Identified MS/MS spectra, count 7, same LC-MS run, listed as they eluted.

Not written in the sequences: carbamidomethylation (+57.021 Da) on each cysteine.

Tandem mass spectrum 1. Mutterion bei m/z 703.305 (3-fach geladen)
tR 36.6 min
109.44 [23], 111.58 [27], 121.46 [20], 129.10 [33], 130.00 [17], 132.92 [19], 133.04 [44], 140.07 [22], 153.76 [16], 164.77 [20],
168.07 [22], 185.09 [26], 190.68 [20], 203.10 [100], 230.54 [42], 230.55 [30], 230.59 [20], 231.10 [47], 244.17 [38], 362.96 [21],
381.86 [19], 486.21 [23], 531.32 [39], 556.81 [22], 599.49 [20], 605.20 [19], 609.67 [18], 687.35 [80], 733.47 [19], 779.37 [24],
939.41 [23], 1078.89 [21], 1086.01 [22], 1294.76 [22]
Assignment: TECCSDAGDSPLKPVSCPK
Certainty: very likely, 90%
Intensity explained: 42%; Protein: Coiled-coil domain-containing protein 138 (CCDC138, Q96M89); Protein's organism: Homo sapiens; Measured neutral mass: 2106.893 Da
Interpreted peaks:
y1-H2O: 129.10
C(cam) immonium: 133.04
a2: 203.10
b2: 231.10
y2: 244.17
y10^2+: 556.81
y6: 687.35
y15^2+: 779.37
y17^2+: 939.41

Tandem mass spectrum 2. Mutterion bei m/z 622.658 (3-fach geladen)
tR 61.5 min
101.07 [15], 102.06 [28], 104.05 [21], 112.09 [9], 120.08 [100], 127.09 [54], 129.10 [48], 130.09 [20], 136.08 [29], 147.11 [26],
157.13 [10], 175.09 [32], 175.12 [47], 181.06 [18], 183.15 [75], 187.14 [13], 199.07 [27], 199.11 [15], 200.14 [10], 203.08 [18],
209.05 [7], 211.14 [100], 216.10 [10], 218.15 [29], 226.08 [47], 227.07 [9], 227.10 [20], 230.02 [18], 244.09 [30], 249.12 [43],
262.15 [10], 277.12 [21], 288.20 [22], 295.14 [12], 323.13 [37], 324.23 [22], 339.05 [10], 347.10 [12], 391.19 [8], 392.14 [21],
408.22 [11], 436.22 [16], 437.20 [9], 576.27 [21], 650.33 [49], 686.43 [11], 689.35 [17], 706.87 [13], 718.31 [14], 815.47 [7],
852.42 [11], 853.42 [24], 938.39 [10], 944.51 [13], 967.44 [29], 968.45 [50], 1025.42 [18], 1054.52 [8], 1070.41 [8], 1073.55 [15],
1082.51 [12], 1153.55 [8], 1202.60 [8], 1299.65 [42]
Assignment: ENPLLPEEEEQRAIAK
Certainty: near certain, 99%
Intensity explained: 34%; Protein: Eukaryotic translation initiation factor 4 gamma 2 (EIF4G2, P78344); Protein's organism: Homo sapiens; Measured neutral mass: 1864.952 Da
Interpreted peaks:
Q immonium: 101.07
a1: 102.06
R-NH3 immonium: 112.09
y1-H2O: 129.10
y1-NH3: 130.09
y1: 147.11
y2-H2O: 200.14
a2: 216.10
y2: 218.15
b2-H2O: 226.08
b2-NH3: 227.07
b2: 244.09
b3-H2O: 323.13
internal PLL: 324.23
b4-H2O: 436.22
b4-NH3: 437.20
y11^2+: 650.33
y6: 686.43
y12^2+: 706.87
y7: 815.47
y8: 944.51
y9: 1073.55
y10: 1202.60
y11: 1299.65

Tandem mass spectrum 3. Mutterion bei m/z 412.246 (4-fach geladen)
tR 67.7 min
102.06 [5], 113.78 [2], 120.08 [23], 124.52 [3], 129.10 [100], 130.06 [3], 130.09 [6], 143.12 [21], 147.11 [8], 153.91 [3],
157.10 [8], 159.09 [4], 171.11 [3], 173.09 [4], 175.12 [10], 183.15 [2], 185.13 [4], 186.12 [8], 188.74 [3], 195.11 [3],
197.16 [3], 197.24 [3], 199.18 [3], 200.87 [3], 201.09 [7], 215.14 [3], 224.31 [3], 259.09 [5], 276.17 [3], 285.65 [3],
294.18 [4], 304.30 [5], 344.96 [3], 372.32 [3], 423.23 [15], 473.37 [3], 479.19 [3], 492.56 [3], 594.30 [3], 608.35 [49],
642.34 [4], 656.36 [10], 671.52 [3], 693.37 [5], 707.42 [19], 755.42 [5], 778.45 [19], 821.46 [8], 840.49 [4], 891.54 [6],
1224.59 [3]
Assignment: VGVKEELLAVGKFTR
Certainty: near certain, 99%
Intensity explained: 71%; Protein: Proliferation marker protein Ki-67 (MKI67, P46013); Protein's organism: Homo sapiens; Measured neutral mass: 1644.955 Da
Interpreted peaks:
E immonium: 102.06
F immonium: 120.08
a2: 129.10
internal AV-CO: 143.12
b2: 157.10
internal AV: 171.11
y1: 175.12
internal LA: 185.13
internal GK: 186.12
internal EE: 259.09
y2: 276.17
y3: 423.23
y5: 608.35
b6: 642.34
y6: 707.42
b7: 755.42
y7: 778.45
y8: 891.54

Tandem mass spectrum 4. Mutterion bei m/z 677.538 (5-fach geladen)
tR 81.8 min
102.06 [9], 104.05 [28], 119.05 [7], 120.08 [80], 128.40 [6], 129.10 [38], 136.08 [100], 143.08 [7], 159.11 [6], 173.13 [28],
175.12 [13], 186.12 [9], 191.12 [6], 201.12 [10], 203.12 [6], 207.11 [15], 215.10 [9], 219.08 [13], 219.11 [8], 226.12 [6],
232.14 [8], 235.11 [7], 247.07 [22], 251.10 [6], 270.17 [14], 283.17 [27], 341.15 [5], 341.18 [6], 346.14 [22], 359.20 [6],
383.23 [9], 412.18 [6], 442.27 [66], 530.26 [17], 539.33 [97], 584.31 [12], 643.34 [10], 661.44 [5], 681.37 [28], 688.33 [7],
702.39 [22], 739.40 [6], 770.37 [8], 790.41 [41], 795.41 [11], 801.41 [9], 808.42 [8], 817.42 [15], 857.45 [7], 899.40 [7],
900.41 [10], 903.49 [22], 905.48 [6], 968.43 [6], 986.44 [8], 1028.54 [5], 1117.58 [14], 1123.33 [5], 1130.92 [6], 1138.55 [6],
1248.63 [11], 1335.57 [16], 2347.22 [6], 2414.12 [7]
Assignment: FLKSGDAAIVDMVPGKPMCVESFSDYPPLGR
Certainty: very likely, 90%
Intensity explained: 65%; Measured neutral mass: 3382.654 Da
Interpreted peaks:
E immonium: 102.06
M immonium: 104.05
F immonium: 120.08
Y immonium: 136.08
internal AA: 143.08
y1: 175.12
b3-H2O^2+: 186.12
internal SF-CO: 207.11
internal VD: 215.10
internal DM-CO: 219.08
y2: 232.14
internal SF: 235.11
internal DM: 247.07
y5^2+: 270.17
internal PGK: 283.17
internal VDM: 346.14
y4: 442.27
y5: 539.33
y6: 702.39
b8: 790.41
y7: 817.42
b9: 903.49
b11: 1117.58
y10: 1138.55
b12: 1248.63

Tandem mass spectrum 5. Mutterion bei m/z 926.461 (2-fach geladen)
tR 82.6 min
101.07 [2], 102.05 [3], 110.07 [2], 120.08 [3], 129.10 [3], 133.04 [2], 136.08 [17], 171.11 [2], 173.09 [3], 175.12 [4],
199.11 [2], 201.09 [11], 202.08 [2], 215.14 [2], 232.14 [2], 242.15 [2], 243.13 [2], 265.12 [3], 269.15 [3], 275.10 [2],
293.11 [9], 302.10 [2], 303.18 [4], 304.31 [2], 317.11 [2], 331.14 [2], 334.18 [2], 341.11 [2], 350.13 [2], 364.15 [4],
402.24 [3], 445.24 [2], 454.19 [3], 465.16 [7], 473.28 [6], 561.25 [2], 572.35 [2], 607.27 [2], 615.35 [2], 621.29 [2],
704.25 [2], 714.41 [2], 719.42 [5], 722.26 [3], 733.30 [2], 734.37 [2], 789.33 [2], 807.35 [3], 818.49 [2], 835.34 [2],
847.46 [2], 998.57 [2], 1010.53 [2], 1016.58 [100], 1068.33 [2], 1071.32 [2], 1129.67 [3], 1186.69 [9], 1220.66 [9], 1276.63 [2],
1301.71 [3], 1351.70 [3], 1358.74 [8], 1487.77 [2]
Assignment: AEYEGDGIPTVFVAVAGR at M+1
Certainty: very likely, 90%
Intensity explained: 79%; Measured neutral mass: 1850.907 Da (M+1 peak)
Interpreted peaks:
E immonium: 102.05
F immonium: 120.08
Y immonium: 136.08
internal GI: 171.11
a2: 173.09
y1: 175.12
internal PT: 199.11
b2: 201.09
y2: 232.14
internal AVA: 242.15
internal EY-CO: 265.12
internal EY-H2O: 275.10
internal EY: 293.11
internal EGD: 302.10
y3: 303.18
internal YEG: 350.13
b3: 364.15
y4: 402.24
internal PTVF: 445.24
internal YEGD: 465.16
y5: 473.28
y6: 572.35
internal PTVFVA: 615.35
b7-H2O: 704.25
y7: 719.42
b7: 722.26
a8: 807.35
y8: 818.49
b8: 835.34
y10-H2O: 998.57
y10: 1016.58
y11: 1129.67
y12: 1186.69
y13: 1301.71
y14: 1358.74
y15: 1487.77

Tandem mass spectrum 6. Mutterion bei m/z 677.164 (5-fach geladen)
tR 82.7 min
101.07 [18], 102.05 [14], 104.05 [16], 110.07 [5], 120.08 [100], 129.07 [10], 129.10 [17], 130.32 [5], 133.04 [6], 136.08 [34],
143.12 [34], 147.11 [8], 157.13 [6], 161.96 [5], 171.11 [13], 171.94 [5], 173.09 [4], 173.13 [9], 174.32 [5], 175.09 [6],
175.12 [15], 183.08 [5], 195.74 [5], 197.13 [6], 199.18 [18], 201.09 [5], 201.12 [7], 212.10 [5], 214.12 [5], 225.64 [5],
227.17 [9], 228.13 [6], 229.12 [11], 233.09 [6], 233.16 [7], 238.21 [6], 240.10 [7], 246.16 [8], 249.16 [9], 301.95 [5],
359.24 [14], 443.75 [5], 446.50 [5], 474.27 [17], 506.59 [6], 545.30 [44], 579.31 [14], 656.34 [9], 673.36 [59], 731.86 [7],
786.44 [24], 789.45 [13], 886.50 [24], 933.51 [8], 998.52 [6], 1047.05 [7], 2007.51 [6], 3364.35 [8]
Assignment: AVYQARPQLHKNTVLCNVVEQFLQADLAR
Certainty: very likely, 90%
Intensity explained: 62%; Protein: E3 ubiquitin/ISG15 ligase TRIM25 (TRIM25, Q14258); Protein's organism: Homo sapiens; Measured neutral mass: 3380.784 Da
Interpreted peaks:
Q immonium: 101.07
E immonium: 102.05
H immonium: 110.07
F immonium: 120.08
C(cam) immonium: 133.04
Y immonium: 136.08
a2: 143.12
b2: 171.11
internal TV-CO: 173.13
y1: 175.12
internal TV: 201.12
internal NV: 214.12
internal VE: 229.12
y2: 246.16
y3: 359.24
y4: 474.27
y5: 545.30
y6-NH3: 656.34
y6: 673.36
y7: 786.44
y8: 933.51
b18^2+: 1047.05

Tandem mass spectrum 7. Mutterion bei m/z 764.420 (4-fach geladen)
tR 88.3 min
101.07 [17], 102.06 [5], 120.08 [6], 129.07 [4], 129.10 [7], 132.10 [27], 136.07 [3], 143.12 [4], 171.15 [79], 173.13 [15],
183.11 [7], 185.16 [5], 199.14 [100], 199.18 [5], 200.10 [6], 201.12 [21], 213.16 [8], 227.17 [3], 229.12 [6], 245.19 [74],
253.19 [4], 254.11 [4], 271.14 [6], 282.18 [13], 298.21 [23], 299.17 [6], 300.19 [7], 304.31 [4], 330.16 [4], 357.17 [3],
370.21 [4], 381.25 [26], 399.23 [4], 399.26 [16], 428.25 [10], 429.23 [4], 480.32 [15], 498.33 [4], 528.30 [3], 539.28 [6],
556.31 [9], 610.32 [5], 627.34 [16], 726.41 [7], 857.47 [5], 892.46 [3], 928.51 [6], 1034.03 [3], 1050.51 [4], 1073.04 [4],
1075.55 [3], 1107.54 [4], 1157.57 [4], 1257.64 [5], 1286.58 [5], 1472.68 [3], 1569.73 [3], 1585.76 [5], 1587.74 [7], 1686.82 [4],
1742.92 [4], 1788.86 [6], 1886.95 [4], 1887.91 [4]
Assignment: VVVTVEQTEEELERAASTIKEVAQAVLL
Certainty: very likely, 90%
Intensity explained: 75%; Protein: Serine palmitoyltransferase 1 (SPTLC1, O15269); Protein's organism: Homo sapiens; Measured neutral mass: 3053.651 Da
Interpreted peaks:
Q immonium: 101.07
E immonium: 102.06
y1: 132.10
a2: 171.15
internal VT-CO: 173.13
internal VT-H2O: 183.11
internal VL-CO: 185.16
b2: 199.14
internal AQ: 200.10
internal VT: 201.12
internal VL: 213.16
y2-H2O: 227.17
internal VE: 229.12
y2: 245.19
internal AQA: 271.14
internal VVT-H2O: 282.18
b3: 298.21
internal VAQ: 299.17
internal VVT: 300.19
internal TVE: 330.16
internal VEQ: 357.17
internal VAQA: 370.21
b4-H2O: 381.25
internal LER: 399.23
b4: 399.26
internal KEVA: 428.25
internal VTVE: 429.23
b5-H2O: 480.32
b5: 498.33
b16^2+: 892.46
b19-H2O^2+: 1034.03

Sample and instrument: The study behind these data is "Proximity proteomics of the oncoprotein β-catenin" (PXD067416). The sample analysed here came from Homo sapiens. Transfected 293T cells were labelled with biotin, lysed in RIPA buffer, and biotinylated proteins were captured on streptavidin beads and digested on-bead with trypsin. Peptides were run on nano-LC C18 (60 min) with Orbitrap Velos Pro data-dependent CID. The sample was digested using trypsin. Acquired on LTQ Orbitrap Velos with HCD.